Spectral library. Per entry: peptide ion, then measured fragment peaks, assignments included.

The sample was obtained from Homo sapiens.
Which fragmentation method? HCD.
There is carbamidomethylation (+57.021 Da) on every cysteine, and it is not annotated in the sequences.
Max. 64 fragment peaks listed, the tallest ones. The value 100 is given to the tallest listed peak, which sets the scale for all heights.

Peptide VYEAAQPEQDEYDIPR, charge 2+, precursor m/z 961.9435
101.071 4 imm. Q
129.102 6
136.076 12 imm. Y
175.119 4 y1
178.053 13
200.103 5 internal-AQ
201.087 2 internal-EA
210.025 9
226.119 2 internal-QP
235.144 19 a2
254.114 4 internal-EAA-18
263.139 20 b2
271.140 6 internal-AAQ
272.125 4 internal-EAA
272.172 24 y2
293.111 7 internal-YE
299.173 2
364.150 13 internal-YEA
371.194 4
382.171 2
385.257 12 y3
392.182 16 b3
400.182 4 internal-EAAQ
430.232 4
435.181 8
463.220 11 b4
489.235 4 internal-YDIP
499.257 2
506.260 7 a5
534.254 12 b5
551.281 4
563.247 4
591.282 2
598.318 4
617.292 2
631.289 5 y10^2
662.312 9 b6
663.328 4
686.313 6 y11-18^2
720.407 4
792.388 5 y6
867.903 2
868.406 6
885.435 9
886.427 6
890.398 5 y7-17
904.404 4
904.900 7
907.412 4 y7
1010.484 4
1011.474 4
1035.464 4 y8
1164.492 4
1261.571 100 y10
1262.861 2
1304.586 2
1305.603 3
1371.615 4 y11-18
1372.604 8 y11-17
1373.589 6
1389.624 10 y11
1460.684 8 y12
1461.656 5
1531.683 4 y13
Match confidence: 99%

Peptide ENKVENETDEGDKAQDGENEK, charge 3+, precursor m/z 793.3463
187.854 1
206.887 1
209.057 2
226.083 4 b2-18
226.118 8
244.092 4 b2
244.161 1
258.147 2 y2-18
276.155 2 y2
297.347 2
300.787 1
336.163 2
337.150 9
346.122 2 internal-ETD
353.181 1
354.178 8 b3-18
390.198 2 y3
401.390 1
453.243 13 b4-18
464.839 2
470.899 2
471.257 11 b4
509.745 3 y9^2
576.262 18 y5
582.291 3 b5-18
591.432 2
595.765 2 y11^2
596.266 2 y11^2 M+1
600.295 2 b5
611.307 2
651.281 3 y12-18^2
660.288 10 y12^2
664.051 2
691.289 4 y6
712.317 12 y19^3
712.983 7
713.191 2
717.796 4 y13^2
743.276 2
743.766 2
744.313 2
750.664 9
762.219 2
768.323 4 y14^2
775.338 4
781.670 10
787.342 59 parent-18^3
787.674 100 parent-17^3
820.348 2
889.862 12 y16^2
890.378 21 y8
893.385 4 b16-17^2
945.382 7 y17-18^2
945.885 9 y17-17^2
954.392 27 y17^2
1003.923 19 y18^2
1041.450 3 b9-18
1042.455 3 b9-18 M+1
1067.967 4 y19^2
1068.485 3
1171.791 2
1191.528 2
1360.521 3
Match confidence: 99%